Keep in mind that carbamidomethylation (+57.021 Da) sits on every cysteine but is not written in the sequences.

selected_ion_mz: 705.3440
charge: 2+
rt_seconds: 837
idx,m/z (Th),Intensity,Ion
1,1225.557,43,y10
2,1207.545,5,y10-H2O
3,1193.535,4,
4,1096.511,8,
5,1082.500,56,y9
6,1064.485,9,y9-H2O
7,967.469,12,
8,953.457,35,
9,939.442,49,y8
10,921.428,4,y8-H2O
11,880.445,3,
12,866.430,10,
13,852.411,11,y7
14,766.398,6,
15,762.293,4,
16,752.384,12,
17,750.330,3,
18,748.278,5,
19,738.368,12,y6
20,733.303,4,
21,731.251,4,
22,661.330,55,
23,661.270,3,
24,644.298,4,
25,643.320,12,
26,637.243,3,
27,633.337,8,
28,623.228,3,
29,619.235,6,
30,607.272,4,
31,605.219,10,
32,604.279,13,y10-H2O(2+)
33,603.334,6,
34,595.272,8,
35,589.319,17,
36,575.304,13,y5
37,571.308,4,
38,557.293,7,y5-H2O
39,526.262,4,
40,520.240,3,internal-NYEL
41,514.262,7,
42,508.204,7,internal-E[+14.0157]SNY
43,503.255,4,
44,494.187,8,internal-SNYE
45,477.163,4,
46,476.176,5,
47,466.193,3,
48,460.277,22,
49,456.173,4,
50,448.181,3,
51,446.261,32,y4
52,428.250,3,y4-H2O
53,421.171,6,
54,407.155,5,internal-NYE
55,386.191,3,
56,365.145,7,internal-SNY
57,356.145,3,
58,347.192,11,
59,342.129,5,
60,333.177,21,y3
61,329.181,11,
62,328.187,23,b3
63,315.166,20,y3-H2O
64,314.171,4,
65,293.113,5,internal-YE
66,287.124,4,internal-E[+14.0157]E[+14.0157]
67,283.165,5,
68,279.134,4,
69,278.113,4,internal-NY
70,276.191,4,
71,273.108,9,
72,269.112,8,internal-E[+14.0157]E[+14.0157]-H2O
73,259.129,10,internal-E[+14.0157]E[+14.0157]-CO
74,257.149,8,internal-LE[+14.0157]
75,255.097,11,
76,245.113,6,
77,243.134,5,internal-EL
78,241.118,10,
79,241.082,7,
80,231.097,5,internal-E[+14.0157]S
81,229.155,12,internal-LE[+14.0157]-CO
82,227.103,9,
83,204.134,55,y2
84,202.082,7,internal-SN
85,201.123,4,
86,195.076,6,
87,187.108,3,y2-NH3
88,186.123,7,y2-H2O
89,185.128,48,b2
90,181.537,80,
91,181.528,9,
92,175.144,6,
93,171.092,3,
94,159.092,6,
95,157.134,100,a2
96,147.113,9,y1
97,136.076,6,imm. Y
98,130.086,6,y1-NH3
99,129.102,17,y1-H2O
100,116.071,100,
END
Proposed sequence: ALE[+14.0157]E[+14.0157]SNYELEGK
Confidence: 85%
Could also be: none
Mods: methylation on E3 and methylation on E4
Formula: C61H96N14O24
Theoretical neutral mass: 1408.6722 Da
Precursor error: +0.9 ppm
Bond coverage: 10 of 11
Order not shown by the fragments: A1-L2

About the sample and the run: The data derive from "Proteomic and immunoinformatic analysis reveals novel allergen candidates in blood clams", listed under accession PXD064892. The proteins had been digested by trypsin. Tandem mass spectra were obtained on Orbitrap Exploris 240.